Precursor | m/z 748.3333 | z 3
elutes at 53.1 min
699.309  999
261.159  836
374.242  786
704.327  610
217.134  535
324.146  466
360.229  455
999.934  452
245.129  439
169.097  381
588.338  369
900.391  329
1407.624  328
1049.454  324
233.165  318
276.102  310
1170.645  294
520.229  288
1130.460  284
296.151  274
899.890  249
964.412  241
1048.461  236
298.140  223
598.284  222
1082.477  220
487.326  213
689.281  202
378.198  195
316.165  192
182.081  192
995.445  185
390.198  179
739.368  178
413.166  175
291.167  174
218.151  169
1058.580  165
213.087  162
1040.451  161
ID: FPAEDEFPDLSSH[Carbamidomethyl]NNHMAK
Certainty: long shot
Also possible: FPAEDEFPDLSSHNNH[Carbamidomethyl]MAK, long shot
Localization is not certain.
Fragment ions (first sequence):
a2+: 217.13
y2+: 218.15
b2+: 245.13
internal PAE: 298.14
b3+: 316.17
internal PAED: 413.17
y10++: 598.28
b6+: 689.28
y18+++: 699.31
y12++: 704.33
y15++: 899.89
y15++ 13C: 900.39
y16++: 964.41
y8+: 995.45
y17++: 999.93
y18++: 1048.46
y9+: 1082.48
y12+: 1407.62

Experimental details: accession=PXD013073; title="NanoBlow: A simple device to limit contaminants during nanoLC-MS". Material from Mus musculus was analysed. The study tests a simple gas-curtain device (NanoBlow) that keeps contaminant ions out of the mass spectrometer inlet during nanoLC-MS. A mouse brain tryptic digest was injected repeatedly at two peptide loads to follow contaminant build-up and peptide identifications over many injections. Whole mouse brain lysed in SDC, reduced/alkylated, trypsin digested, HLB-SPE cleanup; Easy-nLC 1000 with 7 cm C18-AQ column, 12 or 120 min gradients, Q Exactive positive mode, top-15 DDA HCD. Sample conditions: material: brain tryptic digest; dose: 100 ng peptide injected. Digestion enzyme: trypsin. Fragmentation: HCD; instrument: Q Exactive.